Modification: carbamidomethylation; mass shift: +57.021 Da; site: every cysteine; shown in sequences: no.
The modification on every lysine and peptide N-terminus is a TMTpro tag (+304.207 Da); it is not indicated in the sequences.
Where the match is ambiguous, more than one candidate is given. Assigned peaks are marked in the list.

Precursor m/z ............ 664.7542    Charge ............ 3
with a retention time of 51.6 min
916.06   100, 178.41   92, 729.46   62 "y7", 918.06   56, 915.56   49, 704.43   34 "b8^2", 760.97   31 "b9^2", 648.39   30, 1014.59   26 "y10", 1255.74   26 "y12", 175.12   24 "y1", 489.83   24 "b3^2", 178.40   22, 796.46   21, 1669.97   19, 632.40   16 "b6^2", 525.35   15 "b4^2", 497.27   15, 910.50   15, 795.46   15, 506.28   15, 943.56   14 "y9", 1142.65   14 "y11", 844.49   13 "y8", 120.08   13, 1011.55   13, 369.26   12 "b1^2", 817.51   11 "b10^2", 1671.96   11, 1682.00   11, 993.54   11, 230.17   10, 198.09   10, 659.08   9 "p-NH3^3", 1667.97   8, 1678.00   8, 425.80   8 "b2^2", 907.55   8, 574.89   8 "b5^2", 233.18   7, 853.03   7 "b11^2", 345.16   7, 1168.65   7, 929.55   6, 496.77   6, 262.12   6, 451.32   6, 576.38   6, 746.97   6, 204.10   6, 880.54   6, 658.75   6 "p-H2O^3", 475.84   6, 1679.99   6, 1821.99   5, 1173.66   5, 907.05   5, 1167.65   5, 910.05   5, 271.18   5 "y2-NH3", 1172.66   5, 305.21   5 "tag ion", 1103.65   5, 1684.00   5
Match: KLQAVDSGLIALR
Certainty: 99%
Chemical formula: C77[13C]14H160N20[15N]4O24
Theoretical neutral mass: 1991.2388 Da
Explained intensity: 36%
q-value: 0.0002
Protein match: Structural maintenance of chromosomes protein 5 (SMC5, Q8IY18)
Species: Homo sapiens
Measured neutral mass: 1991.241 Da
Order not shown by the fragments: S7-G8

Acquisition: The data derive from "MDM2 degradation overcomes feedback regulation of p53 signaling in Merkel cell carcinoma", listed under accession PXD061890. The origin of the sample is Homo sapiens. The proteins underwent trypsin digestion. MS2 spectra: HCD, acquired on Orbitrap Fusion Lumos.